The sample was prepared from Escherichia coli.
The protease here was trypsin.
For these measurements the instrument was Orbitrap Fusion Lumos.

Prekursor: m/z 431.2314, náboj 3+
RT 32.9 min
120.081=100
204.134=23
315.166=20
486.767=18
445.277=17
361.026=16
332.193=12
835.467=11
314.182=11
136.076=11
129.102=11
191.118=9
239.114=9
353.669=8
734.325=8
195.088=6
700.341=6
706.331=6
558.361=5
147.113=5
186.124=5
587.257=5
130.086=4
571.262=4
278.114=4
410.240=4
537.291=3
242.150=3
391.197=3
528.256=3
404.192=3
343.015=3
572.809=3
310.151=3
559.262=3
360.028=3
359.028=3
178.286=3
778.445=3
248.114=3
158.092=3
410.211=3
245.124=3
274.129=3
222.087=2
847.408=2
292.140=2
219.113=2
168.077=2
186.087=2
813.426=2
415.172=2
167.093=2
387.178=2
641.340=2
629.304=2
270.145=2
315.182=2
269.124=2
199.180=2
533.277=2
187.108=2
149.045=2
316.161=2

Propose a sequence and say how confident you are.
FATHGGYLLQGK, probability 0.99

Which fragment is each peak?
- 120.081: imm. F
- 129.102: y1-H2O
- 130.086: y1-NH3
- 136.076: imm. Y
- 147.113: y1
- 158.092: int. QG-CO
- 167.093: int. HG-CO
- 186.087: int. QG
- 186.124: y2-H2O
- 187.108: y2-NH3
- 191.118: a2
- 195.088: int. HG
- 204.134: y2
- 219.113: b2
- 239.114: int. TH
- 242.150: int. LQ
- 278.114: int. GGY
- 292.140: int. ATH-H2O
- 310.151: int. ATH
- 314.182: y3-H2O
- 315.166: y3-NH3
- 332.193: y3
- 391.197: int. GGYL
- 415.172: int. HGGY
- 445.277: y4
- 486.767: y9++
- 537.291: y10++
- 558.361: y5
- 571.262: b6
- 572.809: y11++
- 706.331: a7
- 734.325: b7
- 778.445: y7
- 835.467: y8
- 847.408: b8

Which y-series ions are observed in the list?
y1, y2, y3, y4, y5, y7, y8, y9, y10 and y11.

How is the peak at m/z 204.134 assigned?
Ion y2 is the peak at m/z 204.134: the last 2 residues (GK), charge 1+.